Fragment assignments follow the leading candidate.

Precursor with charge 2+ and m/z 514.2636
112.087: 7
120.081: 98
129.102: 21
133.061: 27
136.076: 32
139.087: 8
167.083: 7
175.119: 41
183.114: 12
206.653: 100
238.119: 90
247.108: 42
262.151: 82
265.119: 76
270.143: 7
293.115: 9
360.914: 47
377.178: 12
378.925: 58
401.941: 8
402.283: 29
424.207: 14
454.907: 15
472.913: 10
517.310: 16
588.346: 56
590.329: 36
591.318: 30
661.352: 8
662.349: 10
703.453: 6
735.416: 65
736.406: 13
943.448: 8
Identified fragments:
175.119,y1 +R
402.283,y3 +VK
517.310,y4 +D
588.346,y5 +A
735.416,y6 +F
293.115,b2 +EY
265.119,a2
112.087,imm. R-NH3
120.081,imm. F
136.076,imm. Y
First choice: EYFADVKR
Match confidence: confident
Elemental formula: C47H70N12O14
Precursor error: -0.8 ppm
Matched intensity: 39%
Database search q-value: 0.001
From protein: DNA helicase (PFDSM3638_09290, A0A5C0XT38)
Location: 421-428
Measured neutral mass: 1026.513 Da
Order taken from the database: E1-Y2, V6-K7

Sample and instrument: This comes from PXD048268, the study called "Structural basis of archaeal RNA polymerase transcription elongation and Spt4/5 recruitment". The sample material stems from Pyrococcus furiosus. Sample details: strain: HisOnly; material: His-tag affinity eluate from cell lysate; genotype: plasmid expressing 6xHis-tag only; treatment: pulldown bait: His-tag only (control); time: 12 hours growth; medium: half-strength SME with yeast extract, peptone, pyruvate; setting: 95 °C, anaerobic. Proteolysis was carried out with trypsin. Spectra were acquired on Q Exactive HF.